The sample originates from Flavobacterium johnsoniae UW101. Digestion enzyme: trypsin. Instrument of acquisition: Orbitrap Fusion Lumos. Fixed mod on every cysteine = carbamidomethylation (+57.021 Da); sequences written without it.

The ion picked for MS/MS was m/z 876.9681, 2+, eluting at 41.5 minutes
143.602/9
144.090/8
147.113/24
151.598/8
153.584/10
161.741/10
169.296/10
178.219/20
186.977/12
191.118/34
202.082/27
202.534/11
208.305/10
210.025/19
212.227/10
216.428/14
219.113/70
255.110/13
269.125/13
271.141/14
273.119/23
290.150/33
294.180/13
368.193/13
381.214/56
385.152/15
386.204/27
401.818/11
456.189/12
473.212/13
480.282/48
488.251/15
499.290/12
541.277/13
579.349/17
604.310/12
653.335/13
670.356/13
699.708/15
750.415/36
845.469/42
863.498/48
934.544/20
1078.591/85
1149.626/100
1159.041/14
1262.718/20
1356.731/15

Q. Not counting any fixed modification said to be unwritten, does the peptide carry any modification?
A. No.

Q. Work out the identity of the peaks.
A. y1 +K at 147.113 | y2 +F at 294.180 | y3 +S at 381.214 | y4 +V at 480.282 | y5 +V at 579.349 | y7 +GN at 750.415 | y8 +L at 863.498 | y9 +A at 934.544 | y11 +GS at 1078.591 | y12 +A at 1149.626 | y13 +I at 1262.718 | b2 +AF at 219.113 | b3 +A at 290.150 | b6 +SNI at 604.310 | b5-H2O at 473.212 | a2 at 191.118 | int SN at 202.082 | int ASN-H2O at 255.110 | int GNV at 271.141 | int ASN at 273.119 | int ASNI at 386.204

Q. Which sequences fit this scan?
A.
1. AFASNIAGSALGNVVSFK [confident, 99%]

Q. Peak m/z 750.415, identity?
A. Ion y7 is the peak at m/z 750.415: the last 7 residues (GNVVSFK), charge 1+.

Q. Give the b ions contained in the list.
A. b2, b3 and b6.